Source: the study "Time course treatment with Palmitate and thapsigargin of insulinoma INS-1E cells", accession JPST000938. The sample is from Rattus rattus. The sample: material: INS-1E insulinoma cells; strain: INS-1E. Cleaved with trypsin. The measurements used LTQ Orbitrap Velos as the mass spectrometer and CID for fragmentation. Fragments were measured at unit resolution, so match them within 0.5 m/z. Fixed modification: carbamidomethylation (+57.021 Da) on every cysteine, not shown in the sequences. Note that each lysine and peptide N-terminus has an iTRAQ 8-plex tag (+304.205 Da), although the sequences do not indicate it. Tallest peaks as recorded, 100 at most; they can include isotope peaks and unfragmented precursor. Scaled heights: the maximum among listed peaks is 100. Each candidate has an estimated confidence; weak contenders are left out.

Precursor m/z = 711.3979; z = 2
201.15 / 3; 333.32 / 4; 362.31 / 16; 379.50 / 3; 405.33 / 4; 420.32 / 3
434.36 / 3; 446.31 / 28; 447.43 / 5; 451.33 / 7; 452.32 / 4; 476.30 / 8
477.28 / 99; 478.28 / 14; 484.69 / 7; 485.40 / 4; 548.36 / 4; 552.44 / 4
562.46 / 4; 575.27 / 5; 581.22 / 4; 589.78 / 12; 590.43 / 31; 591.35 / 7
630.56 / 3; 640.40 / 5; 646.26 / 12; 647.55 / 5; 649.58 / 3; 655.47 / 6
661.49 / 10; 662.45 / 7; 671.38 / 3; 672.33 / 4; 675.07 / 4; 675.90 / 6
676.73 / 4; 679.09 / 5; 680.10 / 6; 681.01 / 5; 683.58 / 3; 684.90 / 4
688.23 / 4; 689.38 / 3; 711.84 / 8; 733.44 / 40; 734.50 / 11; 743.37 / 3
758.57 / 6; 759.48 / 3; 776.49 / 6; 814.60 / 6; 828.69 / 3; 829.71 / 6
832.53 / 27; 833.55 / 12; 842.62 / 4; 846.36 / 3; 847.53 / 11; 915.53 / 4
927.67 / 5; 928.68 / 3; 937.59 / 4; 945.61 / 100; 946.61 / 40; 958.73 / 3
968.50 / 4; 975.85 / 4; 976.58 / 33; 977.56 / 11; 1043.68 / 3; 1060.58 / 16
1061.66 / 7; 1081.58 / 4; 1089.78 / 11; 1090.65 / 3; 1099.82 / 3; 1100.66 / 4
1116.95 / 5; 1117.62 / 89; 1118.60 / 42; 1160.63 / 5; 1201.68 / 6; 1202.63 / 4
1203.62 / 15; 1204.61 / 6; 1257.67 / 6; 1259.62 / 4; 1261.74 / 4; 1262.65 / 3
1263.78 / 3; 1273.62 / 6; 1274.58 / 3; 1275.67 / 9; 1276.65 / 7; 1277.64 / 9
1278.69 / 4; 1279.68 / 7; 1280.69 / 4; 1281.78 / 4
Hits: {"GDLVSAEIASR": "99%"}
Modifications: only the fixed ones
Molecular formula: C53[13C]7H104N17[15N]O21
Error: -1.1 ppm
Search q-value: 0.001
Observed mass: 1420.781 Da
Stretches of unproven order: S10-R11
Annotation:
mz,ion
333.32,y3
446.31,y4
575.27,y5
646.26,y6
733.44,y7
832.53,y8
945.61,y9
1060.58,y10
362.31,b1
477.28,b2
590.43,b3
776.49,b5
847.53,b6
976.58,b7
1089.78,b8
1160.63,b9
927.67,y9-H2O
671.38,b4-H2O
758.57,b5-H2O
562.46,a3
661.49,a4
447.43,y4 13C
478.28,b2 13C
591.35,b3 13C
734.50,y7 13C
759.48,b5-H2O 13C
833.55,y8 13C
928.68,y9-H2O 13C
946.61,y9 13C
977.56,b7 13C
1090.65,b8 13C